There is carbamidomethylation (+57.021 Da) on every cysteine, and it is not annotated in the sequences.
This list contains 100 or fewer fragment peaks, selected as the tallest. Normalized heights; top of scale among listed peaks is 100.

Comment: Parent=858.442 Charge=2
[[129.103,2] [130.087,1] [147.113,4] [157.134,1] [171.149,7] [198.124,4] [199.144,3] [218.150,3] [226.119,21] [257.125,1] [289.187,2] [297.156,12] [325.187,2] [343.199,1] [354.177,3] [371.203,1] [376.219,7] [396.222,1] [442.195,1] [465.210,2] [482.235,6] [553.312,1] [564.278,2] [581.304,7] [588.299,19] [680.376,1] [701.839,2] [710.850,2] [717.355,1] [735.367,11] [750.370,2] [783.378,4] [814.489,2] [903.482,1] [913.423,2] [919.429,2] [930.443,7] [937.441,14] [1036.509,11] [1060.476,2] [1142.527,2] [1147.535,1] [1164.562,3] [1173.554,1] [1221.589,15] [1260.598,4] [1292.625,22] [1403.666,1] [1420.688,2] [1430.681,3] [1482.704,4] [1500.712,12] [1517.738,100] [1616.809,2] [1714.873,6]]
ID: VVPQAGQVW(ox)FPDSAAK
Conf.: fairly high
Alternatives: none found
Calculated mass: 1714.8679 Da; Matched intensity: 87%; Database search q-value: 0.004; Neutral mass: 1714.869 Da; Residues whose order the peaks leave open: P11-D12
Fragment ions: 147.113 [y1 +K] | 218.150 [y2 +A] | 289.187 [y3 +A] | 376.219 [y4 +S] | 588.299 [y6 +PD] | 735.367 [y7 +F] | 937.441 [y8 +W(ox)] | 1036.509 [y9 +V] | 1164.562 [y10 +Q] | 1221.589 [y11 +G] | 1292.625 [y12 +A] | 1420.688 [y13 +Q] | 710.850 [y13++] | 1517.738 [y14 +P] | 1616.809 [y15 +V] | 199.144 [b2 +VV] | 680.376 [b7] | 129.103 [y1-H2O] | 130.087 [y1-NH3] | 717.355 [y7-H2O] | 919.429 [y8-H2O] | 1147.535 [y10-NH3] | 1403.666 [y13-NH3] | 701.839 [y13-H2O++] | 1500.712 [y14-NH3] | 750.370 [y14-H2O++] | 171.149 [a2] | 198.124 [PQ-CO internal] | 226.119 [PQ internal] | 257.125 [QAG internal] | 297.156 [PQA internal] | 325.187 [VPQ internal] | 354.177 [PQAG internal] | 396.222 [VPQA internal] | 442.195 [PDSAA internal] | 482.235 [PQAGQ internal] | 581.304 [PQAGQV internal]

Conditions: Sample: Arabidopsis thaliana. The sample: strain: Col-0; material: root; treatment: biotin 150 µM, 1 h; extract: streptavidin pull-down of biotinylated proteins. The proteins had been digested by trypsin. Instrument: Q Exactive HF. These are deconvoluted peaks, so an ion of higher charge, the precursor included, can appear at its 1+ m/z.